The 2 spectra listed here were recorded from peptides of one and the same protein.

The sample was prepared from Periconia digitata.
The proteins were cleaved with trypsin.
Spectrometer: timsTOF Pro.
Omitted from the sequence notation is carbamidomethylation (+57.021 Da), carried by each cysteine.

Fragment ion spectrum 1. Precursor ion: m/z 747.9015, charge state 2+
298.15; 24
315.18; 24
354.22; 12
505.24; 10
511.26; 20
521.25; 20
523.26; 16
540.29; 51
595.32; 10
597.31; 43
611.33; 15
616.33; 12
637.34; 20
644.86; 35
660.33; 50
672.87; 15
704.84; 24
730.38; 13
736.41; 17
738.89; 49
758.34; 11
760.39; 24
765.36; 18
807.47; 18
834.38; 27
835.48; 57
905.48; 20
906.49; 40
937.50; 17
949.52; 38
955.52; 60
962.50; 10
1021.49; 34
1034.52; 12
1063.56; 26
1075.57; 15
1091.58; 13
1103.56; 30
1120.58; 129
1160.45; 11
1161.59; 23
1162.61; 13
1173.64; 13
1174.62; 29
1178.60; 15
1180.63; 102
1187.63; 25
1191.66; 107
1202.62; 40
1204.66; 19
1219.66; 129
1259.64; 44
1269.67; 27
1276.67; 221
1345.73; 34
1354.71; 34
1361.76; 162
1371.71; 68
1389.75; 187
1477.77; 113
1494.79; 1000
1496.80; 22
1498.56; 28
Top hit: WKPQPVVNNGVGLS, probability 99%
Annotation: 660.33 = y7 | 955.52 = y10 | 1180.63 = y12 | 315.18 = b2 | 540.29 = b4 | 637.34 = b5 | 736.41 = b6 | 835.48 = b7 | 949.52 = b8 | 1063.56 = b9 | 1120.58 = b10 | 1219.66 = b11 | 1276.67 = b12 | 1389.75 = b13 | 937.50 = y10-H2O | 1162.61 = y12-H2O | 298.15 = b2-NH3 | 523.26 = b4-NH3 | 1103.56 = b10-NH3 | 1202.62 = b11-NH3 | 1259.64 = b12-NH3 | 1191.66 = a11 | 1361.76 = a13 | 738.89 = prec-H2O(2+) | 1494.79 = prec

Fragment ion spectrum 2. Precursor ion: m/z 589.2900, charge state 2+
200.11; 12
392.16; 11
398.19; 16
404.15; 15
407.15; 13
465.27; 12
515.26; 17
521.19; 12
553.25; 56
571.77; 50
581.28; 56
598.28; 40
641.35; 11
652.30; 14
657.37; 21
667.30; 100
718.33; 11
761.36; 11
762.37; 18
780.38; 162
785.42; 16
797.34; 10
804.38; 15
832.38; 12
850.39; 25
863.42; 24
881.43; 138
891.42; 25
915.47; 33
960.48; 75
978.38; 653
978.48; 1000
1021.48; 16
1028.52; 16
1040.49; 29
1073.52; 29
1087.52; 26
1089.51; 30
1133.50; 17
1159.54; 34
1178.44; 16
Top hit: AQPTLNGDAYK, probability 99%
Annotation: 553.25 = y5 | 667.30 = y6 | 780.38 = y7 | 881.43 = y8 | 978.48 = y9 | 762.37 = y7-H2O | 863.42 = y8-H2O | 960.48 = y9-H2O | 1089.51 = y10-NH3 | 407.15 = internal-GDAY | 598.28 = internal-PTLNGD

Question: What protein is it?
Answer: FAD/NAD(P)-binding domain-containing protein (PDIGIT_LOCUS12401, A0A9W4UP32).

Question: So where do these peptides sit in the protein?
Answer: AQPTLNGDAYK (393-403), WKPQPVVNNGVGLS (408-421).

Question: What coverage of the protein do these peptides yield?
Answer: 25 of 423 residues, which is 6%.